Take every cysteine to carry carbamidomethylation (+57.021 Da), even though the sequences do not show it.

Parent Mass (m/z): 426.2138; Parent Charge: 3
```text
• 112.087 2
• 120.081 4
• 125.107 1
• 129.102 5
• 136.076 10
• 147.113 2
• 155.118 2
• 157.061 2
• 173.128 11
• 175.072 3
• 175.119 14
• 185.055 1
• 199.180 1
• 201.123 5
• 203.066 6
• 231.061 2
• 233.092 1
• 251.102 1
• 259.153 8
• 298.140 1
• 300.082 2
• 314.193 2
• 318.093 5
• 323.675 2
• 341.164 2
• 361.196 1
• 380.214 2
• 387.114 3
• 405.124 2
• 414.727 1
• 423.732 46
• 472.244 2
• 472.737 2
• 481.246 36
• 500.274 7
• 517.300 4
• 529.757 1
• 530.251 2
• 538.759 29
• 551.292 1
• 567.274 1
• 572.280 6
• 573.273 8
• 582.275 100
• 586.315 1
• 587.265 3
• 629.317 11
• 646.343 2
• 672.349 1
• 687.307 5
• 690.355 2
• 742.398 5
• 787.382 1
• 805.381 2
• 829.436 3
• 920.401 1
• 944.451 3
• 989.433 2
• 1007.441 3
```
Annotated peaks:
ion	m/z
y1+	175.119
y3+	517.300
y3++	259.153
y4+	646.343
y4++	323.675
y5++	380.214
y6++	423.732
y7++	481.246
y8++	538.759
y9++	582.275
b2+	201.123
y2-NH3+	314.193
y3-NH3+	500.274
y4-NH3+	629.317
y5-NH3+	742.398
y6-NH3+	829.436
y6-H2O++	414.727
y7-NH3+	944.451
y7-H2O++	472.244
y7-NH3++	472.737
y8-H2O++	529.757
y8-NH3++	530.251
y9-H2O++	573.273
b3-H2O+	298.140
a2+	173.128
int SD-CO	175.072
int SD-H2O	185.055
int SD	203.066
int DD	231.061
int SDD-H2O	300.082
int SDD	318.093
int SDDS	405.124
imm. R-NH3	112.087
Proposed peptide: LSDDSLEWRR 99%
Elemental formula: C54H85N17O19; Calculated mass: 1275.6208 Da; Precursor mass error: -0.9 ppm; Intensity explained: 84%; Bonds covered: 8 of 9; Measured neutral mass: 1275.620 Da

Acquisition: Sample details: run type: standard. Fragmentation | HCD. No biological sample was used; the peptides were synthesised.